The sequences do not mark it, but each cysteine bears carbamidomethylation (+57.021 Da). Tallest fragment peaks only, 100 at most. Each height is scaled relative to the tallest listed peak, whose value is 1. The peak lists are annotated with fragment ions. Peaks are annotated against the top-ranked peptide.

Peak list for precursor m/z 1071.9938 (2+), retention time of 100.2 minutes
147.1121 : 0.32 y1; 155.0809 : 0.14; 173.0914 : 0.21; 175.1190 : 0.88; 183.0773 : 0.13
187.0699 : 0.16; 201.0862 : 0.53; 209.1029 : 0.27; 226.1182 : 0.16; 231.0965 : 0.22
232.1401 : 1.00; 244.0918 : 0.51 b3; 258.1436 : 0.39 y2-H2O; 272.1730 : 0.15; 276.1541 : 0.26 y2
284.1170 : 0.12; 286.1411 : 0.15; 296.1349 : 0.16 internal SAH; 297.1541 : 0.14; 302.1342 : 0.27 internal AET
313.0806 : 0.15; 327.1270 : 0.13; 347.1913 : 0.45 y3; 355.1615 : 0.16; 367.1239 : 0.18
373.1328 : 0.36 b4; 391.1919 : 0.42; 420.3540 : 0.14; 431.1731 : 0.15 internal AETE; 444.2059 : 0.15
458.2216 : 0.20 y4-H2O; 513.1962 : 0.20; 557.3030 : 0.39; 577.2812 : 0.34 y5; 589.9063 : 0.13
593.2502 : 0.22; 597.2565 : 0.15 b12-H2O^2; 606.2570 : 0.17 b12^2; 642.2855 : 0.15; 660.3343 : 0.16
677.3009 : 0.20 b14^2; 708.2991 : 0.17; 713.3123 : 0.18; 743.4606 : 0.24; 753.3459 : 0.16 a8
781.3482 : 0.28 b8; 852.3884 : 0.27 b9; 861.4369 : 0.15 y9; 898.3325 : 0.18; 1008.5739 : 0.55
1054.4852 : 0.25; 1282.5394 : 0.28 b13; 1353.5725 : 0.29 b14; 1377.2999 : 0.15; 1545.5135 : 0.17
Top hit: GDAEISAHAETEAAAAATEAEK - very high
Mods: none; Elemental formula: C87H139N25O38; Taxon: Chlamydomonas reinhardtii; Termini: one end was not made by the enzyme

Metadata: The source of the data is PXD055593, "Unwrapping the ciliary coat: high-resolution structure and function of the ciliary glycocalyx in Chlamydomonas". The origin of the sample is Chlamydomonas reinhardtii. Recorded for this sample: strain: M32; genotype: wild type; material: isolated cilia. Peptides were generated by digestion with trypsin. Acquisition details: instrument Q Exactive HF, fragmentation HCD.